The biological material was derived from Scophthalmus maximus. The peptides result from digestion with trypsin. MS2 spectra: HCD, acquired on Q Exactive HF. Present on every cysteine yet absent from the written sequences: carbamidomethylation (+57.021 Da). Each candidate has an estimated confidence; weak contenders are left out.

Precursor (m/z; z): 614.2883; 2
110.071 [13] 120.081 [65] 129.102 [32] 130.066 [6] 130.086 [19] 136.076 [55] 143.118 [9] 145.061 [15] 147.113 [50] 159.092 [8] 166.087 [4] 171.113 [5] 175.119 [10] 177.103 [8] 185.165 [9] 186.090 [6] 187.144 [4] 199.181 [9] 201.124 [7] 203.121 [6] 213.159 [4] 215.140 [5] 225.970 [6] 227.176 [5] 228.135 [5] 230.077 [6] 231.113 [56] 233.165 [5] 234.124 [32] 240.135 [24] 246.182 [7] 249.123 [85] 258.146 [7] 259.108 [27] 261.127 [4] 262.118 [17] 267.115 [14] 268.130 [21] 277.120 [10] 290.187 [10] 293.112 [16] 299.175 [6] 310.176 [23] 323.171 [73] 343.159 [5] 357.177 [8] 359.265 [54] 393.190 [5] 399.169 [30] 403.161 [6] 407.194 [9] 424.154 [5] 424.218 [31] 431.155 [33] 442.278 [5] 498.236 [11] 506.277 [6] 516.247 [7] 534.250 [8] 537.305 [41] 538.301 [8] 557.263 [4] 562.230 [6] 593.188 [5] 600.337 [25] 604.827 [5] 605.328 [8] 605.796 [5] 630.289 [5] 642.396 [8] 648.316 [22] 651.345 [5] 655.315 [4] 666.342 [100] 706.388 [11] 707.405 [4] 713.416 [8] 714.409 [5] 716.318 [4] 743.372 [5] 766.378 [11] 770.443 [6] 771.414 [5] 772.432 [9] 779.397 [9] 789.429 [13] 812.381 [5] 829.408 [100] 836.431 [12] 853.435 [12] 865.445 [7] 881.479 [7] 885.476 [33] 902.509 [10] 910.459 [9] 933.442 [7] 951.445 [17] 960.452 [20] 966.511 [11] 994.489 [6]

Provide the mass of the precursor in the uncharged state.
1226.562 Da, from (m/z − 1.00728) × 2.

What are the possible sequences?
(-17.03)-QGVMYEINYK
Certainty: very strong, 99%
Not ruled out: n/a

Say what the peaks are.
147.113  y1+
310.176  y2+
424.218  y3+
537.305  y4+
666.342  y5+
829.408  y6+
960.452  y7+
268.130  b3+
399.169  b4+
562.230  b5+
129.102  y1-H2O+
130.086  y1-NH3+
407.194  y3-NH3+
812.381  y6-NH3+
240.135  a3+
357.177  internal EIN
424.154  internal MYE
136.076  Imm-Y

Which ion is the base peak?
The peak at m/z 829.408 comes from y6+, that is, the last 6 residues (YEINYK), charge 1+.

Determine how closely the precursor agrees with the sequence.
The theoretical m/z is 614.2894, which gives an error of -1.7 ppm.